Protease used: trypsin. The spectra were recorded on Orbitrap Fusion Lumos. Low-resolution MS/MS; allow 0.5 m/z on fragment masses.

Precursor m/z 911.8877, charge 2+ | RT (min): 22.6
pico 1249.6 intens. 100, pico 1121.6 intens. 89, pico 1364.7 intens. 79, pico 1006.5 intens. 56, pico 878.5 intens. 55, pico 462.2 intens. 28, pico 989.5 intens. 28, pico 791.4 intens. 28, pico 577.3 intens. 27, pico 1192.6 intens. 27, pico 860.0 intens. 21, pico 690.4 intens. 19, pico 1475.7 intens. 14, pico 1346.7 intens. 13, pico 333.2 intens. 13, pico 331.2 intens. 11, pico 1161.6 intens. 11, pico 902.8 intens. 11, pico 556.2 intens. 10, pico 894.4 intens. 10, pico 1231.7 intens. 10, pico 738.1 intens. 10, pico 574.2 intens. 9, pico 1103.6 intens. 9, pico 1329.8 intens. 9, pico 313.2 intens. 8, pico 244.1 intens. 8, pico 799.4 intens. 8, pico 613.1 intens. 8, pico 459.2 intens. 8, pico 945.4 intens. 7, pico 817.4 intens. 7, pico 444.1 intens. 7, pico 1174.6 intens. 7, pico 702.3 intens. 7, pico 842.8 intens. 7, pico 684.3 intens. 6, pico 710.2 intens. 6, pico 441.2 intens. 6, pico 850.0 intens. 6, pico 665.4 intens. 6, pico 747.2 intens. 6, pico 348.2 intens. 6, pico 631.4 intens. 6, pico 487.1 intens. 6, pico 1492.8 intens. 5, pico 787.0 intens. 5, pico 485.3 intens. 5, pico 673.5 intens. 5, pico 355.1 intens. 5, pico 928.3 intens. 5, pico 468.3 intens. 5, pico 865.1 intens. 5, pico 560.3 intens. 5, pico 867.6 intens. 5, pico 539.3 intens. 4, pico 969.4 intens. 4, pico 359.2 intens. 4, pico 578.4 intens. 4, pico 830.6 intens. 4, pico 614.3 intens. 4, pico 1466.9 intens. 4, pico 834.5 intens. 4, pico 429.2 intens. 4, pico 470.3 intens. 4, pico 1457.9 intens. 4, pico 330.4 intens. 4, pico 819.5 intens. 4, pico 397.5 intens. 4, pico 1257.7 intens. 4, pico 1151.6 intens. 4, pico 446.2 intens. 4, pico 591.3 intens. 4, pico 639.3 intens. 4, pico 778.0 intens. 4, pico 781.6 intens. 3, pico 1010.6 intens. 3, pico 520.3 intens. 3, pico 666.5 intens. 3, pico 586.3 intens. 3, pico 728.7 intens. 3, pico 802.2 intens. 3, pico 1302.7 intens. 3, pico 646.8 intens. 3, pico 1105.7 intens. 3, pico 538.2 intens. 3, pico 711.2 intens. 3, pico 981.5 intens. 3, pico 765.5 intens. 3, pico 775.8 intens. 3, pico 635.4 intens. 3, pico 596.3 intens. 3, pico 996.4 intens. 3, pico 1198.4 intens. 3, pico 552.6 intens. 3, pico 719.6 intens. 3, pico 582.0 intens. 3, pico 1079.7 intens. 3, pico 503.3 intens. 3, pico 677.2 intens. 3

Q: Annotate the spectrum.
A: 333.2 is y3; 462.2 is y4; 577.3 is y5; 690.4 is y6; 791.4 is y7; 878.5 is y8; 1006.5 is y9; 1121.6 is y10; 1192.6 is y11; 1249.6 is y12; 1364.7 is y13; 1492.8 is y14; 331.2 is b4; 459.2 is b5; 574.2 is b6; 631.4 is b7; 702.3 is b8; 817.4 is b9; 945.4 is b10; 560.3 is y5-NH3; 989.5 is y9-NH3; 1103.6 is y10-H2O; 1174.6 is y11-H2O; 1231.7 is y12-H2O; 1346.7 is y13-H2O; 1475.7 is y14-NH3; 738.1 is y14-H2O^2; 313.2 is b4-H2O; 441.2 is b5-H2O; 556.2 is b6-H2O; 684.3 is b8-H2O; 902.8 is prec-H2O^2; 578.4 is y5 isotope

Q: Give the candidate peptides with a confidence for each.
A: AGSDQDGADQSTLDEGTR (99%)

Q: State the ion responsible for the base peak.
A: Peak at m/z 1249.6, assigned y12: the last 12 residues (GADQSTLDEGTR), charge 1+.

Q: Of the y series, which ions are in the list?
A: y3, y4, y5, y6, y7, y8, y9, y10, y11, y12, y13 and y14.